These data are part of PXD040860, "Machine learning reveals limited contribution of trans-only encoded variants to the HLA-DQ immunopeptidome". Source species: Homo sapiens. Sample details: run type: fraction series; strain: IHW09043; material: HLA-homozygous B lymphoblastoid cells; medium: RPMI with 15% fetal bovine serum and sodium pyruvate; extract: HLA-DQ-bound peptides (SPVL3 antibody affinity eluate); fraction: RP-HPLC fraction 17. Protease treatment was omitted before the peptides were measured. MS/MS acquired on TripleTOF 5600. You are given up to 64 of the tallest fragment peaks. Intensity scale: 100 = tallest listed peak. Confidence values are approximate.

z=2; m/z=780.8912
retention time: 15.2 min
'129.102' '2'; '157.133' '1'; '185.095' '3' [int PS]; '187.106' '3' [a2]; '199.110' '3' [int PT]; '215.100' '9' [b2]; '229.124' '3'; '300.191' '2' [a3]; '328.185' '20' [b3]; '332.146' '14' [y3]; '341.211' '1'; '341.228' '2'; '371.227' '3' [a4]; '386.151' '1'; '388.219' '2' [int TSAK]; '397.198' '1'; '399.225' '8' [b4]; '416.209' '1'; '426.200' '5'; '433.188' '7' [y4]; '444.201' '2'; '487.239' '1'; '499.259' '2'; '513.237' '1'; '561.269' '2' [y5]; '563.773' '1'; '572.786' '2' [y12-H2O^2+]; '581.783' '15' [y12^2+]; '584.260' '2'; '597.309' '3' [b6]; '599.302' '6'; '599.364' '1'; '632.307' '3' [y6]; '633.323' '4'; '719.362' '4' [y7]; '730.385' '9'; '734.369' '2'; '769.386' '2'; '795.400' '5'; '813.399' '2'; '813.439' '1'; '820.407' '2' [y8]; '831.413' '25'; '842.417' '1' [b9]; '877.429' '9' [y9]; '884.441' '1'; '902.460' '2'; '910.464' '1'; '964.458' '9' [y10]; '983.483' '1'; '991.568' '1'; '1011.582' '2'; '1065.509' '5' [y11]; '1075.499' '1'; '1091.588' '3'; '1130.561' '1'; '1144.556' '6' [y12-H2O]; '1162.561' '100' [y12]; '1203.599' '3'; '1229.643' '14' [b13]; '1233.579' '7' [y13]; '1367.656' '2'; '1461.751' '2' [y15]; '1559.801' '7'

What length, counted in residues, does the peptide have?
16 amino acid residues.

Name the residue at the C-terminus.
Glutamate [E].

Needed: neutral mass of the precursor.
It is 1559.768 Da, since (m/z − 1.00728) × 2 gives that value.

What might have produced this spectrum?
1. VDLAPTSGTSAKTPSE | high, 99%

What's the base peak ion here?
m/z 1162.561 is y12: the last 12 residues (PTSGTSAKTPSE), charge 1+.